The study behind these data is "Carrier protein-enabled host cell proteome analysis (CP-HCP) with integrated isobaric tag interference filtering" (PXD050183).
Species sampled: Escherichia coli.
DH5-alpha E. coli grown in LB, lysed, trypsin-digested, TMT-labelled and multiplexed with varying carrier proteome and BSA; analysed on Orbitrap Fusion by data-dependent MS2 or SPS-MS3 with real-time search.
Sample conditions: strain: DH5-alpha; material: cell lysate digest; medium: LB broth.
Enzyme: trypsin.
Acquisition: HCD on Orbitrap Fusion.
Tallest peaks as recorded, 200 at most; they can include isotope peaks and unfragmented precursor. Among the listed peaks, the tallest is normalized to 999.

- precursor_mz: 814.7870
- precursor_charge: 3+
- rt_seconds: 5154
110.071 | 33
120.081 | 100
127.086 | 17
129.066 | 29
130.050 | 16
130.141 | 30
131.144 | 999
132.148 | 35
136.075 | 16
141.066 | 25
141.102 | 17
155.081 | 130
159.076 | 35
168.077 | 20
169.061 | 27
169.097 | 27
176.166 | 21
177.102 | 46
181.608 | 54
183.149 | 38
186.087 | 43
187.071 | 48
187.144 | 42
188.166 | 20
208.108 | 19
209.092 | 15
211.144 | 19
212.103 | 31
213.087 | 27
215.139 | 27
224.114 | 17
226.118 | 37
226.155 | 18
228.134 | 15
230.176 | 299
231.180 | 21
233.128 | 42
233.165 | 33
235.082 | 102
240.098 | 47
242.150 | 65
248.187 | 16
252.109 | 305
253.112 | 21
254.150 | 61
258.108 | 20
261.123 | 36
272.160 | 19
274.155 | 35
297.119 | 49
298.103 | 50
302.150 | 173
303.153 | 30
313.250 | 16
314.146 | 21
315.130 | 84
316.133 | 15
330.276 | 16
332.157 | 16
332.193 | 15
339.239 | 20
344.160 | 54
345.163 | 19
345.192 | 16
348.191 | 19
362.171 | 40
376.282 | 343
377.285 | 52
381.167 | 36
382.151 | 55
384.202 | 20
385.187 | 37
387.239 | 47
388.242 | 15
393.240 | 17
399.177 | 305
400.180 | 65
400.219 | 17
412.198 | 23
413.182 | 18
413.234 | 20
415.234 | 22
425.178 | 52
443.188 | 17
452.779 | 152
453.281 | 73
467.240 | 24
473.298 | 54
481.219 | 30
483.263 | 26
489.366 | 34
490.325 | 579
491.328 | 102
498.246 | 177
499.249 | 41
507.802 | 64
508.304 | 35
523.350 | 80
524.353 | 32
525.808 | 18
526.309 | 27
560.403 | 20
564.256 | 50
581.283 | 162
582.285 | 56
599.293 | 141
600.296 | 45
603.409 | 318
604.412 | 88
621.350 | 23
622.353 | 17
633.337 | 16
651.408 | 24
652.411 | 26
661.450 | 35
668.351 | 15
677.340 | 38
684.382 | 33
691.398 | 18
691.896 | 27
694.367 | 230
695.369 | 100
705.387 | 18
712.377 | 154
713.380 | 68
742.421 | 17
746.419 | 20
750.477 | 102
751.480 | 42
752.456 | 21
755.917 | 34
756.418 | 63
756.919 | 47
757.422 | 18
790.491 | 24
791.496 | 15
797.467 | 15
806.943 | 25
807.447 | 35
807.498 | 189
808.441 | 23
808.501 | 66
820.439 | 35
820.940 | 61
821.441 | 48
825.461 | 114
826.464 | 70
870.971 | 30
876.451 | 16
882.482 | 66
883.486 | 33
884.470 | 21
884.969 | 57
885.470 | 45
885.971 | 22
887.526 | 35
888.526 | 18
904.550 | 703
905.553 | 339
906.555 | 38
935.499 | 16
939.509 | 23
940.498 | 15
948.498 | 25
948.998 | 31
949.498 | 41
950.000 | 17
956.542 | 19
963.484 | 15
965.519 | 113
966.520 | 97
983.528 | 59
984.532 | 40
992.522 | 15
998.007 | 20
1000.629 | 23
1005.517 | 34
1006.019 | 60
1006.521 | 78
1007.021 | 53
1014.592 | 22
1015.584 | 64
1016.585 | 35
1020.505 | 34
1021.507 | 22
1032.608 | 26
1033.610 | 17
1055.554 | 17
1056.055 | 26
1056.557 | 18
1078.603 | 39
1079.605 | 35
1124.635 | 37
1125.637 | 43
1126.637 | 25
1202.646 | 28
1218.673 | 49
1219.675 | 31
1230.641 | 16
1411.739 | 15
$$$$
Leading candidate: NHFVTILGTIQGEQPGFINK[+229.1629] [confident, 99%]
Modifications: a TMT 6/10/11-plex tag on K20
Molecular formula: C109[13C]4H177N28[15N]O31
Explained intensity: 71%
Species: Escherichia coli
Precursor neutral mass: 2441.339 Da
Order not shown by the fragments: N1-H2, I10-Q11, G12-E13
Fragment annotation:
- 110.07: immonium H
- 120.08: immonium F
- 127.09: internal PG-CO
- 130.14: reporter ion
- 131.14: reporter ion
- 132.15: reporter ion 13C
- 141.07: internal GT-H2O
- 155.08: internal PG
- 159.08: internal GT
- 169.06: internal GE-H2O
- 186.09: internal QG
- 187.07: internal GE
- 187.14: internal TI-CO
- 215.14: internal TI
- 224.11: a2
- 226.12: internal QP
- 228.13: internal IN
- 235.08: b2-NH3
- 240.10: internal EQ-H2O
- 242.15: internal IQ
- 252.11: b2
- 253.11: b2 13C
- 254.15: internal LGT-H2O
- 258.11: internal EQ
- 272.16: internal LGT
- 297.12: internal QGE-H2O
- 302.15: internal PGF
- 303.15: internal PGF 13C
- 315.13: internal QGE
- 316.13: internal QGE 13C
- 348.19: internal FVT
- 376.28: y1
- 377.29: y1 13C
- 381.17: b3-H2O
- 382.15: b3-NH3
- 384.20: internal HFV
- 399.18: b3
- 400.18: b3 13C
- 400.22: internal GTIQ
- 413.23: b7++
- 415.23: internal PGFI
- 443.19: internal QGEQ
- 452.78: y6++
- 453.28: y6++ 13C
- 473.30: y2-NH3
- 481.22: b4-NH3
- 483.26: b9-H2O++
- 490.33: y2
- 491.33: y2 13C
- 498.25: b4
- 499.25: b4 13C
- 581.28: b5-H2O
- 582.29: b5-H2O 13C
- 599.29: b5
- 600.30: b5 13C
- 603.41: y3
- 604.41: y3 13C
- 684.38: a6
- 694.37: b6-H2O
- 695.37: b6-H2O 13C
- 712.38: b6
- 713.38: b6 13C
- 750.48: y4
- 751.48: y4 13C
- 797.47: a7
- 807.45: b7-H2O
- 807.50: y5
- 808.50: y5 13C
- 825.46: b7
- 826.46: b7 13C
- 882.48: b8
- 883.49: b8 13C
- 887.53: y6-NH3
- 888.53: y6-NH3 13C
- 904.55: y6
- 905.55: y6 13C
- 906.56: y6 13C2
- 965.52: b9-H2O
- 966.52: b9-H2O 13C
- 983.53: b9
- 984.53: b9 13C
- 1015.58: y7-NH3
- 1016.59: y7-NH3 13C
- 1032.61: y7
- 1033.61: y7 13C
- 1078.60: b10-H2O
- 1079.61: b10-H2O 13C
- 1218.67: y9
- 1219.68: y9 13C